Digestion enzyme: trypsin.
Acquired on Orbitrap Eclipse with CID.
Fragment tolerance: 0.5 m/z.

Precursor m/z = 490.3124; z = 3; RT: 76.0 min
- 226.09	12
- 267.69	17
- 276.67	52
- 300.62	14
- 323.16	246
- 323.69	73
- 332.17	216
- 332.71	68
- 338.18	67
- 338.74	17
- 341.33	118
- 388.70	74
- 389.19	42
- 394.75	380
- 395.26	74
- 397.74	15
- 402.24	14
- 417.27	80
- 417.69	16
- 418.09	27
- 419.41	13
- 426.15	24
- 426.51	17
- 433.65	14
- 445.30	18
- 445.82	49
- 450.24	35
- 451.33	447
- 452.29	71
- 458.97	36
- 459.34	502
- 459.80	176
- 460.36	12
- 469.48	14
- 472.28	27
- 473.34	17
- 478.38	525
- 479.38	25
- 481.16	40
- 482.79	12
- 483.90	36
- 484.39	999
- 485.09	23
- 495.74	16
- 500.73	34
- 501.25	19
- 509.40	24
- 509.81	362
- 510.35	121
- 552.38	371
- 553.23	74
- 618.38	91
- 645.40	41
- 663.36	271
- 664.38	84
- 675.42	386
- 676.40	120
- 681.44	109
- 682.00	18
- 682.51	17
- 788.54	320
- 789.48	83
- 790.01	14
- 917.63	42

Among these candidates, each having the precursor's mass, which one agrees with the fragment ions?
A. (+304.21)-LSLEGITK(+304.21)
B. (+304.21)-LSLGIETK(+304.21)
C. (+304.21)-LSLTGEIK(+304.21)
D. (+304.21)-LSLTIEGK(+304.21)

B: (+304.21)-LSLGIETK(+304.21). Ion types: b and y; matched: 9 for A, 14 for B, 6 for C and 6 for D.

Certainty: confident
Fragment assignments: 451.33 -> y1 | 552.38 -> y2 | 276.67 -> y2²⁺ | 681.44 -> y3 | 341.33 -> y3²⁺ | 618.38 -> b3 | 675.42 -> b4 | 338.18 -> b4²⁺ | 788.54 -> b5 | 394.75 -> b5²⁺ | 917.63 -> b6 | 459.34 -> b6²⁺ | 509.81 -> b7²⁺ | 663.36 -> y3-H2O | 417.27 -> y5-H2O²⁺ | 450.24 -> b6-H2O²⁺ | 484.39 -> parent-H2O³⁺ | 452.29 -> y1 M+1 | 553.23 -> y2 M+1 | 676.40 -> b4 M+1 | 789.48 -> b5 M+1